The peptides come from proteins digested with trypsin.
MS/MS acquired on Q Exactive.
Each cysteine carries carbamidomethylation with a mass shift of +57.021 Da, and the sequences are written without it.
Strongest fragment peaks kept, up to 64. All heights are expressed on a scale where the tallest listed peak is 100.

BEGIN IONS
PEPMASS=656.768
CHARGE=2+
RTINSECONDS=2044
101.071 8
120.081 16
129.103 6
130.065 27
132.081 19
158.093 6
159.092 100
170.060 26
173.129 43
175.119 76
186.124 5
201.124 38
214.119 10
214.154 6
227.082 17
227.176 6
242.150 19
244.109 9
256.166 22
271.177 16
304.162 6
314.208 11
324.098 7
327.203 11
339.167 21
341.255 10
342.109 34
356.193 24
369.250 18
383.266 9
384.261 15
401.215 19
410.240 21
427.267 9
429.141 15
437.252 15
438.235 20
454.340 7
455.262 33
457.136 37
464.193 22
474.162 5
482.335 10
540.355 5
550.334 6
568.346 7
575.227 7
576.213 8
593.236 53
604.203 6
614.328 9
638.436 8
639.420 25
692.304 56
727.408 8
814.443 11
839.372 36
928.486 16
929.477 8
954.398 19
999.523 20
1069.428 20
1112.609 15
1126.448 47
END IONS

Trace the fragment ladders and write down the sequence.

The precursor at m/z 656.768 with charge 2+ has a neutral mass of 1311.521 Da.

y ions, from the C-terminus, starting at water plus a proton (19.018):
y1 175.119: +156.101 = R
y2 304.162: +129.043 = E
y3 464.193: +160.031 = C(+57.02)
y4 593.236: +129.043 = E
y5 692.304: +99.068 = V
y6 839.372: +147.068 = F
y7 954.398: +115.026 = D
y8 1069.428: +115.030 = D
y9 1126.448: +57.020 = G
Step from the final y ion to the whole peptide (MH+): 186.08 = W

The b series is read from the N-terminus and starts from a proton (1.007):
b2 244.109: +243.102 = maybe D + Q, or E + N, or G + W; order not shown
b4 474.162: +230.053 = tentatively D + D

Match = WGDDFVECER, mass (calc.) = 1311.519 Da.

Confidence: secure, 99%
Fragment ions: W immonium (159.09), y1 (175.12), y5 (692.30), y4 (593.24), y9 (1126.45), y6 (839.37), y3 (464.19), y8 (1069.43), y7 (954.40), F immonium (120.08), b2 (244.11), y4-17 (576.21), y4-18 (575.23), y1-17 (158.09), y2 (304.16), b4 (474.16)